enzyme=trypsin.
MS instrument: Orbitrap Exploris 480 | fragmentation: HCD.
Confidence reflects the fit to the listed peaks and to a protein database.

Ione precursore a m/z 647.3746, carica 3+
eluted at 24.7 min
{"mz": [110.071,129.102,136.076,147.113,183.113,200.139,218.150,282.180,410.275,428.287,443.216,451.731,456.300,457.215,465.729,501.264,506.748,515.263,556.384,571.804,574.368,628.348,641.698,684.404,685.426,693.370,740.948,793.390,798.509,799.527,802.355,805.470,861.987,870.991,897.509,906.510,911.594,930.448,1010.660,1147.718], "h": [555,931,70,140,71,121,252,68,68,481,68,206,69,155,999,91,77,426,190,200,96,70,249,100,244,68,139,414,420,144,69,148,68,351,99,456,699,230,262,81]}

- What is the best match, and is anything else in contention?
  KAMELGYHVLLEKPIAK
Chance of being right: 0.99

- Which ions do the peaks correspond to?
  imm(H) = 110.07, y1-18 = 129.10, imm(Y) = 136.08, y1 = 147.11, b2-17 = 183.11, b2 = 200.14, y2 = 218.15, PIA internal = 282.18, y4-18 = 410.28, y4 = 428.29, y8^2 = 456.30, b8-17^2 = 457.22, b8^2 = 465.73, b9-17^2 = 506.75, b9^2 = 515.26, y5 = 556.38, b10^2 = 571.80, y10^2 = 574.37, b11^2 = 628.35, precursor-17^3 = 641.70, y12^2 = 684.40, y6 = 685.43, y13^2 = 740.95, b7 = 793.39, y7 = 798.51, y14^2 = 805.47, b15^2 = 861.99, y15^2 = 870.99, b16^2 = 897.51, y16^2 = 906.51, y8 = 911.59, b8 = 930.45, y9 = 1010.66, y10 = 1147.72

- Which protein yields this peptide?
  Oxidoreductase domain protein (Amuc_2166, B2UPU5), residues 94 to 110.

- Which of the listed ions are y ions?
  y1, y2, y4, y5, y6, y7, y8, y9, y10, y12, y13, y14, y15 and y16.

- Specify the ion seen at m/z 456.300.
  It is y8^2 at m/z 456.300: the last 8 residues (LLEKPIAK), charge 2+.

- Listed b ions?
  b2, b7, b8, b9, b10, b11, b15 and b16.